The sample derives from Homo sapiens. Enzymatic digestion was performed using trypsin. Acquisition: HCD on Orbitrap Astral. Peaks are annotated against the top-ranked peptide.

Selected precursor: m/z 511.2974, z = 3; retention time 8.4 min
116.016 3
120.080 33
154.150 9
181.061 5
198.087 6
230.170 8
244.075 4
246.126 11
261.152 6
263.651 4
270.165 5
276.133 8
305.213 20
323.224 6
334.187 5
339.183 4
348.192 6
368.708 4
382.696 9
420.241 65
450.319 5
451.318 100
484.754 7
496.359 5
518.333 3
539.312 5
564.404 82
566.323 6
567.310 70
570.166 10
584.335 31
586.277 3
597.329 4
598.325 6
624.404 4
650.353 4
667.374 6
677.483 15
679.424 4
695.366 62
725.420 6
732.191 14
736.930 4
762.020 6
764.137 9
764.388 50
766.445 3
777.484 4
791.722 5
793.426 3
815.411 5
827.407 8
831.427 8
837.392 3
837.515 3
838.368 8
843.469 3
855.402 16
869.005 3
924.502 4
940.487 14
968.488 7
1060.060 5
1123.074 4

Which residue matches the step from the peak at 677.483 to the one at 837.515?
gap=160.032; residue=cysteine (C) with carbamidomethylation; residue mass=160.031

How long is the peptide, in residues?
Its length is 7 residues.

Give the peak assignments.
451.318 -> y1 +K(tmtpro), 564.404 -> y2 +I, 677.483 -> y3 +L, 837.515 -> y4 +C(cam), 420.241 -> b1 +(tmtpro)-D, 567.310 -> b2 +F, 695.366 -> b3 +Q, 855.402 -> b4 +C(cam), 968.488 -> b5 +L, 837.392 -> b4-H2O, 838.368 -> b4-NH3, 539.312 -> a2, 667.374 -> a3, 827.407 -> a4, 940.487 -> a5, 766.445 -> precursor++, 276.133 -> FQ internal, 120.080 -> imm F, 305.213 -> tag ion

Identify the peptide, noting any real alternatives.
(tmtpro)-DFQC(cam)LIK(tmtpro) [99%]

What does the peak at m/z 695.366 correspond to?
For m/z 695.366, the assignment is b3: the first 3 residues (DFQ), charge 1+.

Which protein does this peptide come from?
PX domain-containing protein kinase-like protein (PXK, Q7Z7A4), residues 193 to 199.